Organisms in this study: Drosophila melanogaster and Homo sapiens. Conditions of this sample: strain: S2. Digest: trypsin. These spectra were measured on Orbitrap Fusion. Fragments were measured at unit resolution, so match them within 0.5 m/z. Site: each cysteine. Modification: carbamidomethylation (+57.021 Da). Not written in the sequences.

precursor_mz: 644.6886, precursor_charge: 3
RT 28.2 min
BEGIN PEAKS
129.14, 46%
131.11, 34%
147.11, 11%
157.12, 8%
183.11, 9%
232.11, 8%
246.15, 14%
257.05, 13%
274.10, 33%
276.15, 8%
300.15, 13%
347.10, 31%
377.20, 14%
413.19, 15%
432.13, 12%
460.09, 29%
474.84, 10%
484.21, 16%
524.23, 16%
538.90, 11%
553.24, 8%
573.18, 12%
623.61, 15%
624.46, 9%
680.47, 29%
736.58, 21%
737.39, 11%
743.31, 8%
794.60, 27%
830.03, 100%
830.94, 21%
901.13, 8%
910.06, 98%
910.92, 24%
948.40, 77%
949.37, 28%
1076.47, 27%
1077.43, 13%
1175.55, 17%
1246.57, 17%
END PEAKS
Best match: ICADIIAVKPDLVFTEK [very high]
Mods: only the fixed ones; Chemical formula: C88H146N20O26S; Bond coverage: 13 of 16; Protein: T-complex protein 1 subunit gamma (CCT3, P48605); Location: 280-296; Protein's organism: Drosophila melanogaster; Residues whose order the peaks leave open: P10-V13
Marked peaks:
| m/z | ion |
|---|---|
| 147.11 | y1 |
| 276.15 | y2 |
| 377.20 | y3 |
| 524.23 | y4 |
| 948.40 | y8 |
| 474.84 | y8 2+ |
| 1076.47 | y9 |
| 538.90 | y9 2+ |
| 1175.55 | y10 |
| 1246.57 | y11 |
| 680.47 | y12 2+ |
| 794.60 | y14 2+ |
| 830.03 | y15 2+ |
| 910.06 | y16 2+ |
| 274.10 | b2 |
| 460.09 | b4 |
| 573.18 | b5 |
| 129.14 | y1-H2O |
| 901.13 | y16-H2O 2+ |
| 246.15 | a2 |
| 432.13 | a4 |
| 484.21 | b9-NH3 2+ or b9-H2O 2+ |
| 623.61 | y11 2+ or y5 |
| 736.58 | y6 or y13 2+ |
| 949.37 | y8 isotope |
| 1077.43 | y9 isotope |